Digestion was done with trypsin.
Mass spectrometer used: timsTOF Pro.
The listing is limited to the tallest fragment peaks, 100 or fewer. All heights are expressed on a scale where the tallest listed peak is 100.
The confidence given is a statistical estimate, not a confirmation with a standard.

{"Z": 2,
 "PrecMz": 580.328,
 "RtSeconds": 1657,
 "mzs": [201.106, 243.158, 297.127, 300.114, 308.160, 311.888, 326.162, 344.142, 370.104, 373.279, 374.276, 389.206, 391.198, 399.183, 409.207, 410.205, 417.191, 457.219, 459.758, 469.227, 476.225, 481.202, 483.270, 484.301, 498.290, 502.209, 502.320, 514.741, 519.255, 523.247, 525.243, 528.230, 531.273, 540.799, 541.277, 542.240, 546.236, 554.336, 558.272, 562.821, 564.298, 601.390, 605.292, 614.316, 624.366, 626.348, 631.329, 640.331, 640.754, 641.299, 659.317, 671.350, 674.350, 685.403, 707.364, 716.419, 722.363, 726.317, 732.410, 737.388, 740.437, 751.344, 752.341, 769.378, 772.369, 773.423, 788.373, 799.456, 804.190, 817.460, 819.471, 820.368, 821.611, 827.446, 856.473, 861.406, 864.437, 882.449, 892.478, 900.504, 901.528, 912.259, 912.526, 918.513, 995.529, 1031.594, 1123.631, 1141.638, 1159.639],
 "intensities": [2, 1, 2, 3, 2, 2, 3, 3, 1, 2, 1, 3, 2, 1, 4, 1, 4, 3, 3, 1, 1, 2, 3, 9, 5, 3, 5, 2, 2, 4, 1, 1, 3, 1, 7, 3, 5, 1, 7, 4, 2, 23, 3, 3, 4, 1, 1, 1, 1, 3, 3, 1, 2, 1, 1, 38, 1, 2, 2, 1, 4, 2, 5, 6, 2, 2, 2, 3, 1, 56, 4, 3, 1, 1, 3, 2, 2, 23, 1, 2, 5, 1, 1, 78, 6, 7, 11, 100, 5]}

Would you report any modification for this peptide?
No reportable modification.

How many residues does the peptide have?
Number of residues: 10.

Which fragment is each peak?
DVE internal 344.142, y3 373.279, y8(2+) 459.758, y4 502.320, b5-NH3 542.240, y5 601.390, b6-H2O 640.331, y6 716.419, b7-H2O 769.378, y7-H2O 799.456, y7 817.460, b8-H2O 882.449, y8-H2O 900.504, y8 918.513, b9-H2O 995.529, y9 1031.594

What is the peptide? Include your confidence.
QLTTDVELIK
Est. probability: 99%

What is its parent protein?
HTH La-type RNA-binding domain-containing protein (PDIGIT_LOCUS914, A0A9W4U2B0), residues 722 to 731.

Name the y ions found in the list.
y3, y4, y5, y6, y7, y8 and y9.